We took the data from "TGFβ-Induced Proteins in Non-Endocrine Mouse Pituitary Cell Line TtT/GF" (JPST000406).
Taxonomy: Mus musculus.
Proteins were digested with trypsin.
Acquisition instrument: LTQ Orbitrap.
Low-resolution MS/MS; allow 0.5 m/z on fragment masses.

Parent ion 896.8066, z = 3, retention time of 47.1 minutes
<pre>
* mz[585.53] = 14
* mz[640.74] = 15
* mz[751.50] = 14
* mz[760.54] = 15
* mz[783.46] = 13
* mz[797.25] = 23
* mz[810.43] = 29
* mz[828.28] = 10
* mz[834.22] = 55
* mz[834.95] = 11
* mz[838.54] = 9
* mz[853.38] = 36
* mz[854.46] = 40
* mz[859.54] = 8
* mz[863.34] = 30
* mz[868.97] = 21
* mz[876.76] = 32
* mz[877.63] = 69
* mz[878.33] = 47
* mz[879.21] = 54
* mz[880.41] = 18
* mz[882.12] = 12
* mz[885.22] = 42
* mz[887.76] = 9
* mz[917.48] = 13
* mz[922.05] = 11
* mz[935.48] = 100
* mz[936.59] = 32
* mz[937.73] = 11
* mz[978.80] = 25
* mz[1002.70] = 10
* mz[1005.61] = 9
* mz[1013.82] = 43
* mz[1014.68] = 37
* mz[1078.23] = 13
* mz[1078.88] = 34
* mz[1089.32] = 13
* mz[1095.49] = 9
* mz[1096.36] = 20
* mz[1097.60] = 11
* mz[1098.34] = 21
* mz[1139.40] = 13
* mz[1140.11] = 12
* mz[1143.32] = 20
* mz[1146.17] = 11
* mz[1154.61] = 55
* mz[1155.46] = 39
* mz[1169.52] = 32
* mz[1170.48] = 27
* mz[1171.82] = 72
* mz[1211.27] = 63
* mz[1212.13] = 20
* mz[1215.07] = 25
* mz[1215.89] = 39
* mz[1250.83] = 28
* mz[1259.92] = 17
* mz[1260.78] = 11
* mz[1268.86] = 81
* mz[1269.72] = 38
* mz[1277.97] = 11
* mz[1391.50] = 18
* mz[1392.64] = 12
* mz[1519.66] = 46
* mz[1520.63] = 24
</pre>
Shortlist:
1) TSASGEEANSR[+6.0201]PVVQPHPSGSLIIDK[+6.0201] [secure, 99%]
PTMs: a heavy SILAC label on R11 and a heavy SILAC label on K26; Molecular formula: C101[13C]12H186N34O41; Mass error: +2.3 ppm; Matched intensity: 59%; Bond coverage: 18 of 25; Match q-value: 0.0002; Protein match: PDZ and LIM domain protein 1 (Pdlim1, O70400); Species: Mus musculus; Stretches of unproven order: N9-S10, P12-V14, P16-H17, S19-L22
Peak labels:
935.48 y9
1268.86 b25++
1171.82 y22++
877.63 b17++
1211.27 b24++
1154.61 b23++
834.22 y24+++
878.33 y16++
1519.66 b15
1013.82 y19++
1078.88 y20++
936.59 y9 isotope
1169.52 y11
863.34 y25+++
1250.83 y24++
1170.48 y11 isotope
978.80 y18++
1215.07 y23++
1520.63 b15 isotope
797.25 y15++
1098.34 b22++
1143.32 y21++
1096.36 b11
1391.50 b14
760.54 b15++
751.50 y7 or b15-H2O++
1392.64 b14 isotope
838.54 y8